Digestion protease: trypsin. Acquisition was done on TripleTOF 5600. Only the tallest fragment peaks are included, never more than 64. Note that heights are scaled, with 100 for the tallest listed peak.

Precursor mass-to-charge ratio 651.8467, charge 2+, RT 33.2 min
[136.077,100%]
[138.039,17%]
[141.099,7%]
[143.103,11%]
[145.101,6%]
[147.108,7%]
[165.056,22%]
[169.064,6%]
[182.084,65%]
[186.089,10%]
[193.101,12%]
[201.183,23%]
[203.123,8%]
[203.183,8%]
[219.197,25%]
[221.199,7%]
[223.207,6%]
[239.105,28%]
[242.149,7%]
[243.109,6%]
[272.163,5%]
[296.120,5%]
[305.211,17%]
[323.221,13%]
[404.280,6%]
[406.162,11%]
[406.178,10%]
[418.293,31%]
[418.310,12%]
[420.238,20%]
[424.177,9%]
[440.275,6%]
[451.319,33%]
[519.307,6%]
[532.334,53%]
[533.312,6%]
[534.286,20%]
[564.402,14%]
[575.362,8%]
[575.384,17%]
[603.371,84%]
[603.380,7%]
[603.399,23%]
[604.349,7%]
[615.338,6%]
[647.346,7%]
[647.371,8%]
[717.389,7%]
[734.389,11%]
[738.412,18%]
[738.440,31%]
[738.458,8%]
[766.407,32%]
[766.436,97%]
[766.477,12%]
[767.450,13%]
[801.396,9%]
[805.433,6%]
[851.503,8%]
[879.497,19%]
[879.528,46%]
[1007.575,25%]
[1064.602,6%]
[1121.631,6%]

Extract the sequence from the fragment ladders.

Precursor at m/z 651.8467 and 2+, hence neutral mass 1301.679 Da.

y series | from C-terminus | start H2O + H+ (19.018):
y1 182.084: +163.066 = Y
y2 239.105: +57.021 = G
y3 296.120: +57.015 = G
y4 424.177: +128.057 = Q
MH+ exceeds the last y ion by 878.51, corresponding to a gap, not read here

Stepping through the b ions from the N-terminus, beginning from a proton (1.007):
b1 418.293: +417.286 = L/I with the terminal +304.21
b2 532.334: +114.041 = N
b3 603.380: +71.046 = A
b4 766.436: +163.056 = Y
b5 879.528: +113.092 = L/I
b6 1007.575: +128.047 = Q
b7 1064.602: +57.027 = G
b8 1121.631: +57.029 = G
Going from the last b ion to the whole peptide (MH+ minus water): 163.04 = Y

Peptide: (itraq8)-LNAYIQGGY | calculated mass: 1301.692 Da. The mass differences alone cannot distinguish L from I.

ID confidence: 99%
Interpreted peaks: Imm-Y = 136.077, b4 = 766.436, y1 = 182.084, b2 = 532.334, b5 = 879.528, b1 = 418.293, a4 = 738.440, y2 = 239.105, b6 = 1007.575, a3 = 575.384, tag ion = 305.211, y4 = 424.177, internal IQ = 242.149, b3 = 603.380, b8 = 1121.631, b7 = 1064.602, internal QGG = 243.109, y3 = 296.120